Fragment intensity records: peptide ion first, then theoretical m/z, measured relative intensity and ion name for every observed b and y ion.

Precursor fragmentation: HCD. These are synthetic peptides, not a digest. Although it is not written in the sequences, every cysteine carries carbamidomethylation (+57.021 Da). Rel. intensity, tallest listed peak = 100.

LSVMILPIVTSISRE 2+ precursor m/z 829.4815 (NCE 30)
148.060|1% y_1 / 201.123|4% b_2 /
300.192|12% b_3 / 391.194|2% y_3 /
431.232|22% b_4 / 501.285|4% y_9(2+) /
504.278|1% y_4 / 544.316|13% b_5 /
557.827|2% y_10(2+) / 591.310|3% y_5 /
657.400|2% b_6 / 692.357|6% y_6 /
791.426|5% y_7 / 904.510|3% y_8 /
1001.563|100% y_9 / 1114.647|32% y_10 /
1227.731|13% y_11 / 1358.771|8% y_12

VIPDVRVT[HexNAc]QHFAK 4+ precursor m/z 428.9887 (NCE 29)
147.113|37% y_1 / 213.160|100% b_2 /
218.150|58% y_2 / 365.218|57% y_3 /
500.932|4% y_11(3+) / 502.277|23% y_4 /
644.854|19% y_9(2+) / 702.367|24% y_10(2+) /
750.894|7% y_11(2+)

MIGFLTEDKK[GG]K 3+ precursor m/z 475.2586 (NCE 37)
147.113|14% y_1 / 245.132|12% b_2 /
302.153|4% b_3 / 316.690|3% y_4(2+) /
381.211|5% y_5(2+) / 389.251|67% y_2 /
431.735|31% y_6(2+) / 488.277|23% y_7(2+) /
517.346|38% y_3 / 561.811|16% y_8(2+) /
562.306|8% b_5 / 590.322|19% y_9(2+) /
632.373|38% y_4 / 646.864|3% y_10(2+) /
761.415|42% y_5 / 862.463|100% y_6 /
975.547|33% y_7 / 1122.615|3% y_8 /
1179.637|4% y_9

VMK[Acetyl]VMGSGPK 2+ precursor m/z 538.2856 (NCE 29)
147.113|3% y_1 / 231.116|16% b_2 /
244.166|5% y_2 / 301.187|6% y_3 /
388.219|4% y_4 / 401.222|45% b_3 /
423.231|34% y_8(2+) / 445.241|20% y_5 /
488.751|49% y_9(2+) / 500.290|5% b_4 /
576.281|59% y_6 / 675.349|88% y_7 /
845.455|100% y_8 / 976.495|15% y_9